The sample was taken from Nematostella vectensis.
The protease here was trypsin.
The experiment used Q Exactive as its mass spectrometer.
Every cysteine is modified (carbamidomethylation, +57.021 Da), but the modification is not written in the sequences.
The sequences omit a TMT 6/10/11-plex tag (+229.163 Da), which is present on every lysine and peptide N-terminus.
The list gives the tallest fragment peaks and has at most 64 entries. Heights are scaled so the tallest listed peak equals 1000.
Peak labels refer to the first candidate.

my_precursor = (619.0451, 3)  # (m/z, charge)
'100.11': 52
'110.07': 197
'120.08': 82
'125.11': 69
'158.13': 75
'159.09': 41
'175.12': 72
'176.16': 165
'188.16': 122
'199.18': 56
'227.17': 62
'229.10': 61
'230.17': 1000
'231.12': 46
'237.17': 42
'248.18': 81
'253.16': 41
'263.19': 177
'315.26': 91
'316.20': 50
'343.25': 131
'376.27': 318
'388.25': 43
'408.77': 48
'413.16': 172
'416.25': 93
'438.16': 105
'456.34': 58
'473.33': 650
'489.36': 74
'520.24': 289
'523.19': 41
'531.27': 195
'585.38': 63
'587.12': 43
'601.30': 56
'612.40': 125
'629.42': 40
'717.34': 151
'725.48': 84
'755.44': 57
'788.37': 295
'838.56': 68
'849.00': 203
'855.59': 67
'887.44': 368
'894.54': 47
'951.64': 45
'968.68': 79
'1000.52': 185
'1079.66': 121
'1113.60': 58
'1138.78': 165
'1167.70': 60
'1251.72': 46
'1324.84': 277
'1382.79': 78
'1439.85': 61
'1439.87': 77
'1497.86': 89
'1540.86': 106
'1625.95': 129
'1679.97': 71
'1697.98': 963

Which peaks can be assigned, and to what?
* 376.27 = y1
* 473.33 = y2
* 237.17 = y2 2+
* 629.42 = y3
* 855.59 = y5
* 968.68 = y6
* 1138.78 = y8
* 1324.84 = y10
* 1439.87 = y11
* 416.25 = b1
* 531.27 = b2
* 717.34 = b4
* 788.37 = b5
* 887.44 = b6
* 1000.52 = b7
* 1113.60 = b8
* 1382.79 = b10
* 612.40 = y3-NH3
* 725.48 = y4-NH3
* 838.56 = y5-NH3
* 951.64 = y6-NH3
* 388.25 = a1
* 159.09 = immonium W
* 230.17 = whole tag

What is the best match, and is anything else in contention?
WDGEAVLLLRPK - 0.99

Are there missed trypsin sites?
The peptide contains none.

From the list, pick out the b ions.
b1, b2, b4, b5, b6, b7, b8 and b10.

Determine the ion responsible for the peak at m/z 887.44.
The annotation at m/z 887.44 is b6, which stands for the first 6 residues (WDGEAV), charge 1+.